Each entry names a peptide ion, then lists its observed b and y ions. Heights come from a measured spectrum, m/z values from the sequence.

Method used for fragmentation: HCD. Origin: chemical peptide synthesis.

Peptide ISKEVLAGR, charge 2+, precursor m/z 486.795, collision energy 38
175.119: 14% y1
201.123: 7% b2
232.140: 6% y2
303.178: 16% y3
329.218: 2% b3
386.737: 10% y7^2
416.262: 37% y4
430.253: 7% y8^2
458.261: 6% b4
515.330: 59% y5
557.329: 2% b5
644.373: 100% y6
772.468: 24% y7
859.500: 33% y8

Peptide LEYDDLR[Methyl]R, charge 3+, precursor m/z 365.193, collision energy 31
175.119: 32% y1
229.664: 100% y3^2
243.134: 7% b2
287.177: 57% y4^2
344.690: 12% y5^2
345.236: 1% y2
426.222: 76% y6^2
458.320: 3% y3
490.743: 59% y7^2
573.347: 2% y4

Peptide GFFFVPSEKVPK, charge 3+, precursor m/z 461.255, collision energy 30
147.113: 3% y1
205.097: 21% b2
244.166: 17% y2
343.234: 3% y3
344.205: 1% y6^2
352.166: 5% b3
392.732: 100% y7^2
442.266: 17% y8^2
471.329: 3% y4
515.800: 5% y9^2
589.334: 6% y10^2
600.372: 3% y5
687.404: 13% y6
784.456: 88% y7
883.525: 10% y8
1030.593: 2% y9

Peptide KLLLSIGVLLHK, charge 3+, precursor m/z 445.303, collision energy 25
147.113: 9% y1
242.186: 2% b2
255.674: 10% y4^2
284.172: 19% y2
305.208: 13% y5^2
333.719: 36% y6^2
334.739: 1% b6^2
363.250: 5% b7^2
390.261: 12% y7^2
397.256: 23% y3
412.784: 2% b8^2
433.777: 3% y8^2
468.354: 9% b4
490.319: 7% y9^2
510.340: 58% y4
546.861: 15% y10^2
555.386: 64% b5
594.397: 3% b11^2
603.403: 24% y11^2
609.408: 23% y5
666.430: 100% y6
668.471: 12% b6
725.492: 33% b7
779.514: 7% y7
824.560: 16% b8
866.546: 8% y8
979.630: 6% y9
1050.729: 2% b10

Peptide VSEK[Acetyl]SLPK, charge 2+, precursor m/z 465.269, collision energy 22
147.113: 4% y1
187.108: 38% b2
244.166: 37% y2
316.150: 1% b3
357.250: 4% y3
372.219: 12% y6^2
415.735: 34% y7^2
444.282: 13% y4
486.256: 5% b4
573.288: 2% b5
614.387: 19% y5
686.372: 9% b6
743.430: 68% y6
830.462: 100% y7